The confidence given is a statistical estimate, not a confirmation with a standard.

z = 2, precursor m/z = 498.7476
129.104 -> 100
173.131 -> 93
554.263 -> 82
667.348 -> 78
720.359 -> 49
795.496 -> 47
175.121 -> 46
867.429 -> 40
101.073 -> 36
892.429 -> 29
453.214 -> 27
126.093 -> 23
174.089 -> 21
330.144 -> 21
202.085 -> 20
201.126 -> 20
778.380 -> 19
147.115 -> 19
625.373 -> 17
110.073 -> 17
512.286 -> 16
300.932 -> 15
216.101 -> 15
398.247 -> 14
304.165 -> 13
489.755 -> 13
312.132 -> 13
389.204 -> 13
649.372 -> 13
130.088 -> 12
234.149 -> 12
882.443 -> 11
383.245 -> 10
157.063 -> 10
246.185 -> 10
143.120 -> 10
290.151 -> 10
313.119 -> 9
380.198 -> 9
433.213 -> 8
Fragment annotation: {"554.263": "y4+", "667.348": "y5+", "175.121": "y1+", "101.073": "imm Q", "453.214": "y3+", "174.089": "a2+", "330.144": "b3+", "202.085": "b2+", "778.380": "y6-NH3+", "312.132": "b3-H2O+", "389.204": "y6-H2O++", "882.443": "y7+", "290.151": "y2+", "313.119": "b3-NH3+", "433.213": "y7-NH3++"}
Top candidate: NSQLTYDR
Confidence: near certain
Runners-up: none found
PTMs: none | Precursor error: +13.5 ppm | Bonds covered: 7 of 7 | Measured neutral mass: 995.481 Da | Residues the ladder does not order: none

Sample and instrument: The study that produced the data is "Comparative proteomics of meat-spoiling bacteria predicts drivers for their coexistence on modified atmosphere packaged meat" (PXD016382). Conditions of this sample: material: bacterial cells; medium: meat simulation medium; time: exponential growth phase. Cleaved with trypsin. Spectra were acquired by HCD fragmentation; the instrument was Q Exactive HF-X.